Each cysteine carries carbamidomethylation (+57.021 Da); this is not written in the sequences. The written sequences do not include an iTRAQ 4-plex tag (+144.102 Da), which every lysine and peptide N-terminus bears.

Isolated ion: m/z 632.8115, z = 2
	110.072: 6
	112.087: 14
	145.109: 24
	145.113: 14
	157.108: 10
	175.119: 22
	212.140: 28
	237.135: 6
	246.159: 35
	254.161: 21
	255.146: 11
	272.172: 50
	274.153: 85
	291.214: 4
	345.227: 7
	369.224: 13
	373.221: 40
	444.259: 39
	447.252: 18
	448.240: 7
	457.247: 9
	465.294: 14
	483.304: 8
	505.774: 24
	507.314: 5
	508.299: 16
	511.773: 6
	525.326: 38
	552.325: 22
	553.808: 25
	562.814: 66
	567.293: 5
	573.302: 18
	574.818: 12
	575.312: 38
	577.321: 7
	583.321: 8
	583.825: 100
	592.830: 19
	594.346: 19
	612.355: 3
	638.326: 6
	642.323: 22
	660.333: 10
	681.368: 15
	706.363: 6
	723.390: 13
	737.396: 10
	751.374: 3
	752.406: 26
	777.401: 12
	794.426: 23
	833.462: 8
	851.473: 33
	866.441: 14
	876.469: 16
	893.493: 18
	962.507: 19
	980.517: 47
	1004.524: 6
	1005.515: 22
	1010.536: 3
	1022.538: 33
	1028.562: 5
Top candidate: EVAES[+79.9663]PRPR
Certainty: 99%
Modifications: phosphorylation on S5
Chemical formula: C47[13C]3H86N16[15N]O19P
Monoisotopic mass: 1263.6095 Da
Bond coverage: 7 of 8
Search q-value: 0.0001
From protein: Pleckstrin homology-like domain family B member 1 (Phldb1, Q6PDH0)
Position in protein: 487-495
Observed mass: 1263.608 Da
Peak labels:
m/z 112.087: imm R-NH3
m/z 145.109: whole tag
m/z 157.108: y1-H2O
m/z 175.119: y1
m/z 246.159: a1
m/z 254.161: y2-H2O
m/z 255.146: y2-NH3
m/z 272.172: y2
m/z 274.153: b1
m/z 345.227: a2
m/z 373.221: b2
m/z 444.259: b3
m/z 447.252: y8-H3PO4²⁺
m/z 448.240: b7-H3PO4²⁺
m/z 507.314: y4-H2O
m/z 508.299: y4-NH3
m/z 525.326: y4
m/z 573.302: b4
m/z 583.825: p-H3PO4²⁺
m/z 594.346: y5-H3PO4
m/z 642.323: b5-H3PO4
m/z 723.390: y6-H3PO4
m/z 794.426: y7-H3PO4
m/z 893.493: y8-H3PO4

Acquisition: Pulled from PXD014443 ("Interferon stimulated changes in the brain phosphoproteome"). Derived from Mus musculus. Conditions of this sample: material: primary astrocytes; extract: singly phosphorylated peptides; fraction: 2. The proteins were cleaved with trypsin. MS used: Q Exactive.